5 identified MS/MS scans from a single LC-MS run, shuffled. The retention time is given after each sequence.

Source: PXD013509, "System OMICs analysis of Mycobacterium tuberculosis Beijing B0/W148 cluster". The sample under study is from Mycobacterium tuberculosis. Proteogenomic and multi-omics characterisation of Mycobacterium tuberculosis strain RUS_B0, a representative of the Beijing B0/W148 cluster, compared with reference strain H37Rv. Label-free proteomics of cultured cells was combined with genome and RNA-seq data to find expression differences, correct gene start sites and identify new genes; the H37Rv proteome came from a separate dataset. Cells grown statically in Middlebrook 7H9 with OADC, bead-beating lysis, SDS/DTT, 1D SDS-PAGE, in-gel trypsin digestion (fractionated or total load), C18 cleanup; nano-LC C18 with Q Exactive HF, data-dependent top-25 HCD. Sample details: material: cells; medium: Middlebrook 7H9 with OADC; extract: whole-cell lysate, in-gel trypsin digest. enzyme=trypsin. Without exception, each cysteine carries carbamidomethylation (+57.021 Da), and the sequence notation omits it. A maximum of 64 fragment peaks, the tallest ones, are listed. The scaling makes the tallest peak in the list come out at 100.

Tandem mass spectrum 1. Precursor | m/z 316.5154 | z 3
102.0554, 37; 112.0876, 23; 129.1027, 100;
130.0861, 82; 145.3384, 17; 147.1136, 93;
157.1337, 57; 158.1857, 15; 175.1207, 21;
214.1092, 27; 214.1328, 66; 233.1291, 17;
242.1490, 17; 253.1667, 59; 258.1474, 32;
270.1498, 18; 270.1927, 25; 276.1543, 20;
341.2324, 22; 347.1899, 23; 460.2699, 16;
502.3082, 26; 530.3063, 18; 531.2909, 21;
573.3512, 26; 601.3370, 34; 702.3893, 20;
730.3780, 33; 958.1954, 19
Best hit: ALRPYAEK
Confidence: 0.98
Marked peaks: {"y_1": 147.1136, "y_2": 276.1543, "y_3": 347.1899, "b_3": 341.2324, "b_5": 601.3370, "y_1-H2O": 129.1027, "y_1-NH3": 130.0861, "y_2-H2O": 258.1474, "a_2": 157.1337, "a_5": 573.3512, "internal-LRPY": 530.3063, "immonium E": 102.0554, "immonium R-NH3": 112.0876}
Recorded at 14.0 min

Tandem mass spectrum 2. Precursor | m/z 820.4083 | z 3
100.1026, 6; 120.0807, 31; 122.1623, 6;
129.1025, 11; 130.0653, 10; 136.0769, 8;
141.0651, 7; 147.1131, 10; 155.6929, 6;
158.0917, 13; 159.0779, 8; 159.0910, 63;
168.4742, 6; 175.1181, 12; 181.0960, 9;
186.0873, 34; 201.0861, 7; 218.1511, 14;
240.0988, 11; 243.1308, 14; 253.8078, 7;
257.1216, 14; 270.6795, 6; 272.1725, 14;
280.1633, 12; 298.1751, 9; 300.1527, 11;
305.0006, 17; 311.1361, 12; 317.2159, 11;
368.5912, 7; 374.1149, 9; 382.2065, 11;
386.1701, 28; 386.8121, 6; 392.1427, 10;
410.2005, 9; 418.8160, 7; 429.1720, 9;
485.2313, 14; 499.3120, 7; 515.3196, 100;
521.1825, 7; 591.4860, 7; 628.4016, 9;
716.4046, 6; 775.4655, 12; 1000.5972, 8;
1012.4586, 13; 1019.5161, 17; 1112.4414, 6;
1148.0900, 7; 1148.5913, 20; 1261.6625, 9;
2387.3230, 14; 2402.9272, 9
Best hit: NAAEVVNDQAWIEDEFIPTVAK
Confidence: 0.99
Marked peaks: {"y_1": 147.1131, "y_2": 218.1511, "y_3": 317.2159, "y_5": 515.3196, "y_6": 628.4016, "y_7": 775.4655, "y_10": 1148.5913, "y_11": 1261.6625, "b_2": 186.0873, "b_3": 257.1216, "b_4": 386.1701, "b_5": 485.2313, "b_10": 1012.4586, "y_1-H2O": 129.1025, "b_3-NH3": 240.0988, "a_2": 158.0917, "internal-AE": 201.0861, "internal-PTV-H2O": 280.1633, "internal-PTV": 298.1751, "internal-AEV": 300.1527, "internal-DEF": 392.1427, "internal-NDQA": 429.1720, "immonium F": 120.0807, "immonium W": 159.0910}
Recorded at 72.8 min

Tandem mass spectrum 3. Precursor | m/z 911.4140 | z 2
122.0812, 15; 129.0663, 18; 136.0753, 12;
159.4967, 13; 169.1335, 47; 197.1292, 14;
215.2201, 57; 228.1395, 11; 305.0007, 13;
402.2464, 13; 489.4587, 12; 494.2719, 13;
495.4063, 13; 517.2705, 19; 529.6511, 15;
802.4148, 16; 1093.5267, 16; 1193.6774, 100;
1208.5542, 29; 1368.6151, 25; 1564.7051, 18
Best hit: EQPVCDGAYWVDNLR
Confidence: 0.99
Marked peaks: {"y_3": 402.2464, "y_4": 517.2705, "y_6": 802.4148, "y_9": 1093.5267, "y_10": 1208.5542, "y_11": 1368.6151, "y_13": 1564.7051, "immonium Y": 136.0753}
Recorded at 55.3 min

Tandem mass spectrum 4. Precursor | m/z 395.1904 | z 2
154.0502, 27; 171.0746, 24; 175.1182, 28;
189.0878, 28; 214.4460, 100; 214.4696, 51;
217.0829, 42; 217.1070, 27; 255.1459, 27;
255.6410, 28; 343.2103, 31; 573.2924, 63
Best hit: SETEAPR
Confidence: 0.95
Marked peaks: {"y_1": 175.1182, "y_3": 343.2103, "y_5": 573.2924, "b_2": 217.0829, "y_2-NH3": 255.1459, "a_2": 189.0878}
Recorded at 11.2 min

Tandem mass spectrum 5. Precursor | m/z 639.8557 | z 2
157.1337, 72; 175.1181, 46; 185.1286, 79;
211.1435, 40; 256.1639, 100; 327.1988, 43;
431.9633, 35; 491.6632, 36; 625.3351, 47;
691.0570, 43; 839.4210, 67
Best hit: ALAALVDYTVSR
Confidence: 0.99
Marked peaks: {"y_1": 175.1181, "y_5": 625.3351, "y_7": 839.4210, "b_2": 185.1286, "b_3": 256.1639, "b_4": 327.1988, "a_2": 157.1337}
Recorded at 58.1 min